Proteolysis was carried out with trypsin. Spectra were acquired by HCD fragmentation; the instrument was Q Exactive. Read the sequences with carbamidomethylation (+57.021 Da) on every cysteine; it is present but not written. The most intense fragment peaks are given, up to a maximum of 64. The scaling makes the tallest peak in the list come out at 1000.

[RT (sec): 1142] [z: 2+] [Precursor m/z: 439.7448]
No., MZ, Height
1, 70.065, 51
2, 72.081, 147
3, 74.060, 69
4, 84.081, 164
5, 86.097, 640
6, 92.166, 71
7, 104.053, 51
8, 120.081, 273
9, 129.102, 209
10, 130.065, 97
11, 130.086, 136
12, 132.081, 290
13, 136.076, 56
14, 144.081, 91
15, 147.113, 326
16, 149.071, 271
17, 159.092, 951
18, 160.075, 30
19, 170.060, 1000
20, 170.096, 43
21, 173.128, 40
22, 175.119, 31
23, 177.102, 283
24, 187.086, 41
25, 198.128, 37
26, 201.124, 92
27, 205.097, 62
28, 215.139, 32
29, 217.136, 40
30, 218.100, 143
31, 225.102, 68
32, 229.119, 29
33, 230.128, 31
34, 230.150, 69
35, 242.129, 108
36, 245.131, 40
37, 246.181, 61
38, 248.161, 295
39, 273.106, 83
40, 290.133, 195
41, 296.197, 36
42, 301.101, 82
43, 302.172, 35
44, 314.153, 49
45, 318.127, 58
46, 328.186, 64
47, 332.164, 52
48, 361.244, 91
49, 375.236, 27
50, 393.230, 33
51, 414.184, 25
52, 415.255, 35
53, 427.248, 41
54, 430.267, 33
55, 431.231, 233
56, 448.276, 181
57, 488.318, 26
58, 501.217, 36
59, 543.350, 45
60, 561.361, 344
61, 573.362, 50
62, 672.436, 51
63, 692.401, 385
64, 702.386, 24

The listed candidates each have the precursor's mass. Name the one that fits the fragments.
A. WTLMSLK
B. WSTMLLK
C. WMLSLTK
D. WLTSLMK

Candidate C.

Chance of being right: 0.99
Assignments: y(1)+ 147.113; y(2)+ 248.161; y(3)+ 361.244; y(4)+ 448.276; y(5)+ 561.361; y(6)+ 692.401; b(2)+ 318.127; y(1)-H2O+ 129.102; y(1)-NH3+ 130.086; y(2)-H2O+ 230.150; y(4)-H2O+ 430.267; y(5)-H2O+ 543.350; a(2)+ 290.133; precursor-NH3++ 431.231; int LS-CO 173.128; int LS 201.124; int LT 215.139; int ML-CO 217.136; int ML 245.131; int SLT 302.172; int MLS-H2O 314.153; int MLS 332.164; int LSLT 415.255; immonium T 74.060; immonium K-NH3 84.081; immonium L/I 86.097; immonium M 104.053; immonium W 159.092